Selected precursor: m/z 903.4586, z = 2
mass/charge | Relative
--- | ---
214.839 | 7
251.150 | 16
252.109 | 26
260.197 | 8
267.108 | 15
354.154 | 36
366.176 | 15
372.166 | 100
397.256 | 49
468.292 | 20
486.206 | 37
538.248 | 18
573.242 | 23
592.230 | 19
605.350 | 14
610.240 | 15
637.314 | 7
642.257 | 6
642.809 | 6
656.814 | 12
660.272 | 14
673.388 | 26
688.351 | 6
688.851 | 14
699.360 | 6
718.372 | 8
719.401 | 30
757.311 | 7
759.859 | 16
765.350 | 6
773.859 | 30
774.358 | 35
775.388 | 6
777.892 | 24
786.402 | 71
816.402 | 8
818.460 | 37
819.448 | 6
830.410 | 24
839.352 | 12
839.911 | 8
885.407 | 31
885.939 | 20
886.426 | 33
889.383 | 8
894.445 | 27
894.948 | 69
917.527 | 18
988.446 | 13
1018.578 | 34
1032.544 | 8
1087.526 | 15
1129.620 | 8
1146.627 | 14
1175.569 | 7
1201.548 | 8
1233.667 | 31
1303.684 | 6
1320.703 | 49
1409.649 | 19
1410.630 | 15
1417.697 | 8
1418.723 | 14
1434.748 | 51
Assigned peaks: 251.150 [internal HL], 252.109 [internal HN], 260.197 [y2+], 354.154 [b3-H2O+], 372.166 [b3+], 397.256 [y3+], 468.292 [y4+], 486.206 [b4+], 573.242 [b5+], 605.350 [y5+], 642.257 [b6-H2O+], 660.272 [b6+], 719.401 [y6+], 765.350 [b14-NH3++], 773.859 [b14++], 774.358 [b14++ isotope], 777.892 [y14-NH3++], 786.402 [y14++], 818.460 [y7+], 830.410 [b15++], 889.383 [b8+], 894.445 [prec-H2O++], 894.948 [prec-NH3++], 917.527 [y8+], 988.446 [b9+], 1018.578 [y9+], 1087.526 [b10+], 1129.620 [y10-NH3+], 1146.627 [y10+], 1201.548 [b11+], 1233.667 [y11+], 1303.684 [y12-NH3+], 1320.703 [y12+], 1409.649 [b13+], 1417.697 [y13-NH3+], 1434.748 [y13+]
First choice: AYHNSSQTVVNHAHLK (0.99)
Modified residues: none
Molecular formula: C78H120N26O24
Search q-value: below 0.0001
From protein: T-complex protein 1 subunit alpha (100115577, A0A7M7G490)
Protein positions: 472-487
Neutral mass: 1804.903 Da
Residues the ladder does not order: A1-Y2

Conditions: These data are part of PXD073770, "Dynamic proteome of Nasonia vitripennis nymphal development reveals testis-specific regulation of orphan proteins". Sample species: Nasonia vitripennis. Cleavage enzyme: trypsin. The mass spectrometer used for acquisition was Q Exactive HF.